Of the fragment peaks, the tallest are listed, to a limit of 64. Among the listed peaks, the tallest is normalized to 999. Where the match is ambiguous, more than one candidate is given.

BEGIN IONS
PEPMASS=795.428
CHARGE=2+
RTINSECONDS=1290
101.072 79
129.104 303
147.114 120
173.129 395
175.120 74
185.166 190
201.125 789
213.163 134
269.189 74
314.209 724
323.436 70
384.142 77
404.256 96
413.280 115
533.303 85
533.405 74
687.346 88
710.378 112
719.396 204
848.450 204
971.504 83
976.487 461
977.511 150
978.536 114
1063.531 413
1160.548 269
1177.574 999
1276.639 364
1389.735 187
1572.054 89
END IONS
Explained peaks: y1-H2O (129.104); y1 (147.114); a2 (173.129); internal VL-CO (185.166); b2 (201.125); internal VL (213.163); b3 (314.209); y4 (404.256); b4 (413.280); y5 (533.303); y7 (719.396); y8 (848.450); y10 (976.487); y11 (1063.531); y12-NH3 (1160.548); y12 (1177.574); y13 (1276.639); y14 (1389.735)
Ranking:
  TVLVNSGAESVESAVK [0.99]
Elemental formula: C67H116N18O26 | Calculated mass: 1588.8308 Da | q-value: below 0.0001 | From protein: 4-aminobutyrate aminotransferase (DEACI_2788, A0A8S0WAF0) | Organism: Acididesulfobacillus acetoxydans | Measured neutral mass: 1588.841 Da | Order not fixed by the main ion series: T1-V2, G7-A8, S10-V11, S13-V15

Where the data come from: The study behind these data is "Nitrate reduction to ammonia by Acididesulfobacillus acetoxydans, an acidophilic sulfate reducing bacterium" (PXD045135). Derived from Acididesulfobacillus acetoxydans. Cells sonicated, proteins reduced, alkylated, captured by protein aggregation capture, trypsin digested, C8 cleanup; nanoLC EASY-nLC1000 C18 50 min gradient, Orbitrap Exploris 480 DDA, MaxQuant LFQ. Sample details: strain: DSM 29876; material: cells; medium: anoxic basal medium with glycerol and yeast extract; time: mid-exponential phase; treatment: sulfate as electron acceptor (20 mM sulfate). The digestion used trypsin. Spectra were acquired by HCD fragmentation; the instrument was Orbitrap Exploris 480.